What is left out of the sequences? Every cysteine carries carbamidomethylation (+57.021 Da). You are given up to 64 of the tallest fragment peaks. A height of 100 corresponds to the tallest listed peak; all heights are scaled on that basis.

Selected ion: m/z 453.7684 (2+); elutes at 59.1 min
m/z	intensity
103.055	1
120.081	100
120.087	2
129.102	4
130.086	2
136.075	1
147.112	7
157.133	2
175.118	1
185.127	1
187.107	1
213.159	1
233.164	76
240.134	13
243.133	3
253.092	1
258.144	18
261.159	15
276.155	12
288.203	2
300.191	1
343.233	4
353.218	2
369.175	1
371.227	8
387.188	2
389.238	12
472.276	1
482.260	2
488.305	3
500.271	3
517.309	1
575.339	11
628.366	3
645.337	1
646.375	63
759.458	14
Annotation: 120.081 (immonium F); 129.102 (y1-H2O); 130.086 (y1-NH3); 147.112 (y1); 157.133 (int(LA-CO)); 185.127 (int(LA)); 187.107 (int(SV)); 213.159 (int(VI)); 233.164 (a2); 243.133 (int(IE)); 258.144 (y2-H2O); 261.159 (b2); 276.155 (y2); 300.191 (int(SVI)); 371.227 (y3-H2O); 389.238 (y3); 488.305 (y4); 575.339 (y5); 628.366 (y6-H2O); 646.375 (y6); 759.458 (y7)
Interpretation: FLASVIEK
Estimated probability: 99%
PTMs: none; Theoretical neutral mass: 905.5222 Da; Mass error: +0.0 ppm; Share of listed intensity explained: 90%; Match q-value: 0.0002; Neutral mass: 905.522 Da; Order not fixed by the main ion series: none

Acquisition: This one is from Marchantia polymorpha. Sample conditions: run type: fraction series; material: thallus with rhizoids; pooled conditions: Tak-1, Tak-2, Mpfer-1, Mpmri-1; extract: strong cation exchange fractionation; fraction: SCX fraction 8. Proteins were subjected to digestion with trypsin. Acquisition details: instrument Q Exactive Plus, fragmentation HCD.